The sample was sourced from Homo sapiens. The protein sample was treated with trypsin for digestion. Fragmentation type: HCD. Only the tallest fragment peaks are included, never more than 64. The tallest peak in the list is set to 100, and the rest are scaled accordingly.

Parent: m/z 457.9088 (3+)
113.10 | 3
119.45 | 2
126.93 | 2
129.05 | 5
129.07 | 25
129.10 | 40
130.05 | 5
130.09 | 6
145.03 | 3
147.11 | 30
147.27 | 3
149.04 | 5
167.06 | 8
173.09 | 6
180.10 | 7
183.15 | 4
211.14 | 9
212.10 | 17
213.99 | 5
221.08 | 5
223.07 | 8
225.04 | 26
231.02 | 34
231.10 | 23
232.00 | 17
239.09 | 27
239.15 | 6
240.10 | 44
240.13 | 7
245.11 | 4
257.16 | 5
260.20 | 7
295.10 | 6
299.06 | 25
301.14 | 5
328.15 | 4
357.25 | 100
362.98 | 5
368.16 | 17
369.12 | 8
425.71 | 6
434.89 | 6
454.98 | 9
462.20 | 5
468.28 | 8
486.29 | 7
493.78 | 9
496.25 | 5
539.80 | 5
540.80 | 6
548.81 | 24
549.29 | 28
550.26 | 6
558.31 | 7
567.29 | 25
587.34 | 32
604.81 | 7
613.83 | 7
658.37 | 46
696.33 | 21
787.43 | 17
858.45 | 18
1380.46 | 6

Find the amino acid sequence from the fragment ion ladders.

The precursor ion (m/z 457.9088, charge 3+) has a neutral mass of 1370.705 Da.

y ladder as read from the C-terminus, with water plus a proton (19.018) as the base:
y1 147.11: +128.09 = K
y2 260.20: +113.09 = L/I
y3 357.25: +97.05 = P
y4 486.29: +129.04 = E
y5 587.34: +101.05 = T
y6 658.37: +71.03 = A
y7 787.43: +129.06 = E
y8 858.45: +71.02 = A
Interval from the last y ion to the full peptide (MH+): 513.26 = a gap of unknown composition

These steps get as far as <gap 513.26>AEATEPLK, leaving the gaps open. Each L may be isoleucine.

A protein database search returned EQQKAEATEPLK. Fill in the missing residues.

513.26: EQQK, 513.255 by calculation
Its calculated mass is 1370.704 Da, and the precursor gives 1370.705.

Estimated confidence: 99%
Matched peaks:
| m/z | ion |
|---|---|
| 147.11 | y1 |
| 260.20 | y2 |
| 357.25 | y3 |
| 486.29 | y4 |
| 587.34 | y5 |
| 658.37 | y6 |
| 787.43 | y7 |
| 858.45 | y8 |
| 493.78 | y9++ |
| 129.10 | y1-H2O |
| 130.09 | y1-NH3 |
| 468.28 | y4-H2O |
| 548.81 | y10-H2O++ |
| 549.29 | y10-NH3++ |
| 240.10 | b2-H2O |
| 368.16 | b3-H2O |
| 496.25 | b4-H2O |
| 567.29 | b5-H2O |
| 696.33 | b6-H2O |
| 173.09 | int. AT |
| 183.15 | int. PL-CO |
| 211.14 | int. PL |
| 231.10 | int. TE |
| 257.16 | int. QK |
| 328.15 | int. TEP |